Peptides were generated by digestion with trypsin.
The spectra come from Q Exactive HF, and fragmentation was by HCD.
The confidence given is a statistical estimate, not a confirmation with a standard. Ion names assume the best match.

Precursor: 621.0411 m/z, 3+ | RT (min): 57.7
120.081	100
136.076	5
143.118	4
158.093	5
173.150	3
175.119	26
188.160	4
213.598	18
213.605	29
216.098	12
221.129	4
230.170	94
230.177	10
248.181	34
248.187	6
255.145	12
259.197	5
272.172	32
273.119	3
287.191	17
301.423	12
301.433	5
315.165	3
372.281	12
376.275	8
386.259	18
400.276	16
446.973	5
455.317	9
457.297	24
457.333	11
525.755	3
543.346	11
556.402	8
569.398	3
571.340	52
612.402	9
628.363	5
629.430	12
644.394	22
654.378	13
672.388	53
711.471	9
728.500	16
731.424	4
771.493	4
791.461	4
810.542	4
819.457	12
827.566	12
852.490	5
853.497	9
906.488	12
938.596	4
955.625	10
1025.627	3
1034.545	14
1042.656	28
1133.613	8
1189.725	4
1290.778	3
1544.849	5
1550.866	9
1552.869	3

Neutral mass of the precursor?
Multiplying (m/z − 1.00728) by 3 gives a neutral mass of 1860.101 Da.

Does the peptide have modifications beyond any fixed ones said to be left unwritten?
Yes: a TMT 6/10/11-plex tag on the N-terminus and a TMT 6/10/11-plex tag on K11.

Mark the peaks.
175.119 y1 | 272.172 y2 | 629.430 y3 | 728.500 y4 | 827.566 y5 | 955.625 y6 | 1042.656 y7 | 1189.725 y8 | 1290.778 y9 | 731.424 y11 2+ | 287.191 b1 | 400.276 b2 | 457.297 b3 | 571.340 b4 | 672.388 b5 | 819.457 b6 | 906.488 b7 | 1034.545 b8 | 1133.613 b9 | 158.093 y1-NH3 | 255.145 y2-NH3 | 612.402 y3-NH3 | 711.471 y4-NH3 | 810.542 y5-NH3 | 938.596 y6-NH3 | 1025.627 y7-NH3 | 654.378 b5-H2O | 259.197 a1 | 372.281 a2 | 543.346 a4 | 644.394 a5 | 791.461 a6 | 216.098 internal-NT | 273.119 internal-GNT | 315.165 internal-SQV | 455.317 internal-K[+229.1629]P | 457.333 internal-VK[+229.1629] | 556.402 internal-VVK[+229.1629] | 120.081 Imm-F | 230.170 cleaved tag

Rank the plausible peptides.
[+229.1629]-GIGNTFSQVVK[+229.1629]PR
Confidence in the match: confident

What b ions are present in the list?
b1, b2, b3, b4, b5, b6, b7, b8 and b9.